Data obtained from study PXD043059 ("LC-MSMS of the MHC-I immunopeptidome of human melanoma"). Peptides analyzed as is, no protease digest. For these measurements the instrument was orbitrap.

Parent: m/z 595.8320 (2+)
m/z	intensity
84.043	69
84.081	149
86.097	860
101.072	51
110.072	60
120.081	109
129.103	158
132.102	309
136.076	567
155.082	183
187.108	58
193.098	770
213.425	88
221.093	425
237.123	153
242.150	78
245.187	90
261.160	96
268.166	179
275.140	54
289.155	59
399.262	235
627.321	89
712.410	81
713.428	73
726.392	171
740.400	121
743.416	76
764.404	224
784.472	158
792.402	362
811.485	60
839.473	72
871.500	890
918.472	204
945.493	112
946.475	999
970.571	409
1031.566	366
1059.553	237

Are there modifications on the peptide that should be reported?
No modification to report.

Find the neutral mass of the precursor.
By the relation M = (m/z − 1.00728) × 2, M is 1189.649 Da.

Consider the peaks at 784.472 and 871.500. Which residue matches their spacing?
Measured gap 87.028 versus residue mass 87.032: a match to serine (S).

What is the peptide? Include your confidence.
GYVSARASPGLL
Probability: 0.99
Alternative assignments: none found

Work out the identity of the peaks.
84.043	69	?
84.081	149	?
86.097	860	imm(L/I)
101.072	51	?
110.072	60	?
120.081	109	?
129.103	158	?
132.102	309	y1
136.076	567	imm(Y)
155.082	183	internal PG
187.108	58	internal VS
193.098	770	a2
213.425	88	?
221.093	425	b2
237.123	153	?
242.150	78	?
245.187	90	y2
261.160	96	?
268.166	179	internal PGL
275.140	54	?
289.155	59	?
399.262	235	y4
627.321	89	?
712.410	81	?
713.428	73	y7
726.392	171	?
740.400	121	?
743.416	76	?
764.404	224	a8
784.472	158	y8
792.402	362	b8
811.485	60	?
839.473	72	?
871.500	890	y9
918.472	204	?
945.493	112	?
946.475	999	b10
970.571	409	y10
1031.566	366	a11
1059.553	237	b11

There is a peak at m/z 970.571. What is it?
The peak at m/z 970.571 is y10: the last 10 residues (VSARASPGLL), charge 1+.